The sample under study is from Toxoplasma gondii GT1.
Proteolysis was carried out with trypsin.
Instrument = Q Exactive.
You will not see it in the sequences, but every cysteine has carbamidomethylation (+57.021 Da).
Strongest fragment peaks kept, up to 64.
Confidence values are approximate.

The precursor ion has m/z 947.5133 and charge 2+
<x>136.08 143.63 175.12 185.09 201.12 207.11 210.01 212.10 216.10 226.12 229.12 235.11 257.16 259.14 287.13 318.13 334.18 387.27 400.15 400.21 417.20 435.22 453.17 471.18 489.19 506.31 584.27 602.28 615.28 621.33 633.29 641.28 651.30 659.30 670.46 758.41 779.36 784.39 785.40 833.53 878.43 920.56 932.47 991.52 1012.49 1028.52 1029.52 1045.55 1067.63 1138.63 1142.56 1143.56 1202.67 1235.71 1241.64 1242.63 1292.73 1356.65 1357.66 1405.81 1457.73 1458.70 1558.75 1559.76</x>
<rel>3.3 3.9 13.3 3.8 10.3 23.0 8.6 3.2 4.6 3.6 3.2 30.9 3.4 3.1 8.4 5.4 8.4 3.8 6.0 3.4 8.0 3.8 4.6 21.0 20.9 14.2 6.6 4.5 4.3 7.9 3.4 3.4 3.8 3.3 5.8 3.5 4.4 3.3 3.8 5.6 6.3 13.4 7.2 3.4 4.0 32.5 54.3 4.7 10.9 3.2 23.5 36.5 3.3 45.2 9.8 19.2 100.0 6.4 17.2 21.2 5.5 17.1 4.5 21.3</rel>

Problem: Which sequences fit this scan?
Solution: SDTGGAIGPAFSYGLLLVR
Estimated confidence: confident, 99%
Other possibilities: none

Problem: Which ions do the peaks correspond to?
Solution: 136.08: Y immonium; 175.12: y1; 216.10: internal-TGG; 226.12: internal-GPA; 257.16: y2-NH3; 287.13: internal-TGGA; 387.27: y3; 400.15: b5-H2O; 471.18: b6-H2O; 489.19: b6; 584.27: b7-H2O; 602.28: b7; 641.28: b8-H2O; 659.30: b8; 670.46: y6; 833.53: y7; 920.56: y8; 1067.63: y9; 1235.71: y11; 1292.73: y12; 1405.81: y13
Likely also present: SFVTTDVNPFYDAFIR, 2+, precursor 946.46. Ions: 235.11: b2; 334.18: b3; 435.22: b4; 506.31: y4; 621.33: y5; 651.30: b6; 1028.52: y8; 1142.56: y9; 1356.65: y11; 1558.75: y13